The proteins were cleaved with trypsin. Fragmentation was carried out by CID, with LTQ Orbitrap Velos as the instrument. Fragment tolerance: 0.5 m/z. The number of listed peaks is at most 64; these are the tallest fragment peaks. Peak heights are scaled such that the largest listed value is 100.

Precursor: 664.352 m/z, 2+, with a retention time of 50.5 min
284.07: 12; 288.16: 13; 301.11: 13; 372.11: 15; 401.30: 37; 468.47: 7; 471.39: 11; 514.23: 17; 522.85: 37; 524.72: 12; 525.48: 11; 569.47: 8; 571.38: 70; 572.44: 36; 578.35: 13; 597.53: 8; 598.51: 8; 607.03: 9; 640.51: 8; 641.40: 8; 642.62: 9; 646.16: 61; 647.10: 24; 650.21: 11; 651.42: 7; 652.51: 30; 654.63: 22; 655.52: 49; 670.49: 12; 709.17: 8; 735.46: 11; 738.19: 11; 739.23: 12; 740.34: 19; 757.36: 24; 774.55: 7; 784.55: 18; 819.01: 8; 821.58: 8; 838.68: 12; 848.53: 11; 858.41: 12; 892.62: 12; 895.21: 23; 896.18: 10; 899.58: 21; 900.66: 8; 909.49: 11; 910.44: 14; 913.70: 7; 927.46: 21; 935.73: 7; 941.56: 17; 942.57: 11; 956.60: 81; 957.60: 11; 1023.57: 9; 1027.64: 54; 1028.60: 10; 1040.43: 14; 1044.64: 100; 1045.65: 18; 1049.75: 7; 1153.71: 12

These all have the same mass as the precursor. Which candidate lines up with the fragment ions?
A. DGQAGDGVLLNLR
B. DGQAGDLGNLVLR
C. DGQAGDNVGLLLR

C, that is, DGQAGDNVGLLLR.

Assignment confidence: 99%
Fragment ions: b3-17 = 284.07, y2 = 288.16, b3 = 301.11, b4 = 372.11, y3 = 401.30, y11-18(2+) = 569.47, y5 = 571.38, y11(2+) = 578.35, y12(2+) = 607.03, precursor-18(2+) = 655.52, y6 = 670.49, b8-17 = 740.34, b8 = 757.36, y7 = 784.55, y8 = 899.58, y8 iso1 = 900.66, b10-18 = 909.49, b10-17 = 910.44, b10 = 927.46, y9 = 956.60, y9 iso1 = 957.60, b11-17 = 1023.57, y10 = 1027.64, y10 iso1 = 1028.60, b11 = 1040.43, b12 = 1153.71